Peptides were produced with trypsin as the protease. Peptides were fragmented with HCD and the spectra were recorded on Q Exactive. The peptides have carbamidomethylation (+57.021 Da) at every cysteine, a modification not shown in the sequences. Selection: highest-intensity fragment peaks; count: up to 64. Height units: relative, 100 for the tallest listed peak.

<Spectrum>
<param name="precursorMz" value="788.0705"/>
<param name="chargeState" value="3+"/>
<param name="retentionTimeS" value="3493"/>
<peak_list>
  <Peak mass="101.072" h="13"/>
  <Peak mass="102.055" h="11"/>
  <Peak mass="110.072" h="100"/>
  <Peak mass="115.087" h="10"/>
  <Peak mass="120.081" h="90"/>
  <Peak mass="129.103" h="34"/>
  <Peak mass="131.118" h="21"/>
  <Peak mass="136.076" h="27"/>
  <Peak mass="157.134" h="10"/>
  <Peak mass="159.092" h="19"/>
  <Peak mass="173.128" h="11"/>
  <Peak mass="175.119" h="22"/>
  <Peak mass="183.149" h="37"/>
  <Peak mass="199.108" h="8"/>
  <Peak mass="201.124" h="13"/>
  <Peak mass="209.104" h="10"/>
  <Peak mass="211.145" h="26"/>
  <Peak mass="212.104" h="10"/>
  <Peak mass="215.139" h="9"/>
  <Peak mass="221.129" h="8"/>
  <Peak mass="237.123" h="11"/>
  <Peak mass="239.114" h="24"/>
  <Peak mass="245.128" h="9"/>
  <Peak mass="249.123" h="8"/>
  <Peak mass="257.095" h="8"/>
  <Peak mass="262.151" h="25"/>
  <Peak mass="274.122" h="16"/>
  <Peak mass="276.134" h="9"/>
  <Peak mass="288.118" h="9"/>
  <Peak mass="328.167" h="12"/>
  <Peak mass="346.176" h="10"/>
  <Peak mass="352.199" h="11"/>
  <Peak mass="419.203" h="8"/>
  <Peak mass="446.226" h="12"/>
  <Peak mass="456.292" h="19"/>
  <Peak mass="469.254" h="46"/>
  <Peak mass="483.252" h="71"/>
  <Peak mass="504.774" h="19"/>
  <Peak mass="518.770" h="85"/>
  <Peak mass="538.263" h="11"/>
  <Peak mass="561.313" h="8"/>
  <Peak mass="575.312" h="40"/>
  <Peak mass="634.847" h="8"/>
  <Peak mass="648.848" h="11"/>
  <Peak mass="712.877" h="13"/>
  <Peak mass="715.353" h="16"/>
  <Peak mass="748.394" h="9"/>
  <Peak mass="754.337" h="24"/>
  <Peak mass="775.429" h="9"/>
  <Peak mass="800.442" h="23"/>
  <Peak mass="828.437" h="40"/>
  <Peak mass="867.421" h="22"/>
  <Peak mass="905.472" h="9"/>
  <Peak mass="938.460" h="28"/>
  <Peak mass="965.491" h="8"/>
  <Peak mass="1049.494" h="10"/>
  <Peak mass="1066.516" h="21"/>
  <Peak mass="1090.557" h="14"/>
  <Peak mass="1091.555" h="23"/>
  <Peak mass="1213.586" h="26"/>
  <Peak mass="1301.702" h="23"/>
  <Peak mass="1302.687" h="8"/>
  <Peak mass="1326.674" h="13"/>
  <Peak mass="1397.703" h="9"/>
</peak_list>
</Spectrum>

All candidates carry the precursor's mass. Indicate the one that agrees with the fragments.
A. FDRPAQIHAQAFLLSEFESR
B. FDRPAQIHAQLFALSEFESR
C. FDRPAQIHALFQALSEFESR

Answer: C
b and y ions matched: 14 for A, 16 for B and 20 for C.

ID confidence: near certain, 99%
Interpreted peaks:
175.119	y1 +R
262.151	y2 +S
538.263	y4 +FE
754.337	y6 +SE
867.421	y7 +L
938.460	y8 +A
1066.516	y9 +Q
1213.586	y10 +F
1326.674	y11 +L
1397.703	y12 +A
419.203	b3 +FDR
715.353	b6 +PAQ
828.437	b7 +I
965.491	b8 +H
483.252	b8^2+
518.770	b9^2+ +A
575.312	b10^2+ +L
648.848	b11^2+ +F
712.877	b12^2+ +Q
748.394	b13^2+ +A
245.128	y2-17
1049.494	y9-17
800.442	a7
173.128	internal-LS-28
201.124	internal-LS
209.104	internal-HA
276.134	internal-FQ
469.254	internal-HALF
101.072	imm Q
102.055	imm E
110.072	imm H
120.081	imm F